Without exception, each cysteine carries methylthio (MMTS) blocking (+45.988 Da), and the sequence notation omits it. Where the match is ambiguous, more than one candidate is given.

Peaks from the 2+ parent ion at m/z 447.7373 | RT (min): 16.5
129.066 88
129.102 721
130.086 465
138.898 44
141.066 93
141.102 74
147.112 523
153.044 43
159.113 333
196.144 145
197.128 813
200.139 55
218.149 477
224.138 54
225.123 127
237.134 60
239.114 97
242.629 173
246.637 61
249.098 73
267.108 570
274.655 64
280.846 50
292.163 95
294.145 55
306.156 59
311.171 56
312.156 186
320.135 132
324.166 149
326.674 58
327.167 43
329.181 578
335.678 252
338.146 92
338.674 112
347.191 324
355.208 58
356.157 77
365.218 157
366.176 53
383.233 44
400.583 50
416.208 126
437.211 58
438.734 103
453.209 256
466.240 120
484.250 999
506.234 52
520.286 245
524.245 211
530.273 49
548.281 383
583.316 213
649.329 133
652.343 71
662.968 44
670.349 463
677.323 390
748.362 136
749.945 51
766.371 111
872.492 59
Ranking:
- [-17.0265]-QLSVHEAK - 99%
Monoisotopic mass: 893.4607 Da | Error: -0.7 ppm | Intensity explained: 81% | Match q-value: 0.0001 | Measured neutral mass: 893.460 Da | Order taken from the database: Q1-L2
Interpreted peaks: 147.112 is y1, 218.149 is y2, 347.191 is y3, 484.250 is y4, 242.629 is y4++, 583.316 is y5, 292.163 is y5++, 670.349 is y6, 335.678 is y6++, 225.123 is b2, 312.156 is b3, 548.281 is b5, 677.323 is b6, 748.362 is b7, 129.102 is y1-H2O, 130.086 is y1-NH3, 200.139 is y2-H2O, 329.181 is y3-H2O, 466.240 is y4-H2O, 652.343 is y6-H2O, 326.674 is y6-H2O++, 327.167 is y6-NH3++, 294.145 is b3-H2O, 530.273 is b5-H2O, 197.128 is a2, 520.286 is a5, 649.329 is a6, 438.734 is prec-H2O++, 237.134 is internal VH, 239.114 is internal HE-CO, 249.098 is internal HE-H2O, 267.108 is internal HE, 306.156 is internal SVH-H2O, 320.135 is internal HEA-H2O, 324.166 is internal SVH, 338.146 is internal HEA, 366.176 is internal VHE, 437.211 is internal VHEA, 453.209 is internal SVHE

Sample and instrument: Organism: Marchantia polymorpha. Digestion: trypsin. How were the spectra acquired? On Orbitrap Exploris 480, using HCD.